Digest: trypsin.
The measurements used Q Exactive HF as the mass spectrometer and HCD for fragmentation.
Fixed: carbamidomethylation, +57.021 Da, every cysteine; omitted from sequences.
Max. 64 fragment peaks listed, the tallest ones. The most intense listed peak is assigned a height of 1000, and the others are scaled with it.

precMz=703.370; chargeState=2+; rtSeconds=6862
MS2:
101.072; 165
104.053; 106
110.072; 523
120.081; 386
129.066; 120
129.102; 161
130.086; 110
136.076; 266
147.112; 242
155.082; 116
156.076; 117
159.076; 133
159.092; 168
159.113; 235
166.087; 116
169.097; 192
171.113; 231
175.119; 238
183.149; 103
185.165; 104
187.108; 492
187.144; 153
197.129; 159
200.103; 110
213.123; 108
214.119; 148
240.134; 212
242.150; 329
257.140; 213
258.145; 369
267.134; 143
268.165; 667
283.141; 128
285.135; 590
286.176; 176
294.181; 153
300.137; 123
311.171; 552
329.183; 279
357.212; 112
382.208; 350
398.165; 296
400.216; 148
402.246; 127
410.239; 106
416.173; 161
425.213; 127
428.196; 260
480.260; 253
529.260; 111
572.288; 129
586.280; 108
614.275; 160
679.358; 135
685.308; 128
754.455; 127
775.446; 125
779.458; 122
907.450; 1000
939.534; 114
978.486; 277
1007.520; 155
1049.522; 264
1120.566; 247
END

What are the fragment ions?
147.112 = y1, 294.181 = y2, 480.260 = y3, 679.358 = y5, 907.450 = y7, 978.486 = y8, 1049.522 = y9, 1120.566 = y10, 187.108 = b2, 286.176 = b3, 357.212 = b4, 129.102 = y1-H2O, 130.086 = y1-NH3, 169.097 = b2-H2O, 268.165 = b3-H2O, 410.239 = b5-H2O, 159.113 = a2, 214.119 = int. AAA, 240.134 = int. AAP, 242.150 = int. VAA, 258.145 = int. SVA, 300.137 = int. APM, 311.171 = int. AAAP, 329.183 = int. SVAA, 428.196 = int. PMAQ, 614.275 = int. PMAQW, 101.072 = immonium Q, 104.053 = immonium M, 120.081 = immonium F, 159.092 = immonium W

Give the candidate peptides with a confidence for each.
VSVAAAPMAQWFK (prob. 99%)

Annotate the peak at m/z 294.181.
m/z 294.181, ion y2, the last 2 residues (FK), charge 1+.

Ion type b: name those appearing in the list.
b2, b3 and b4.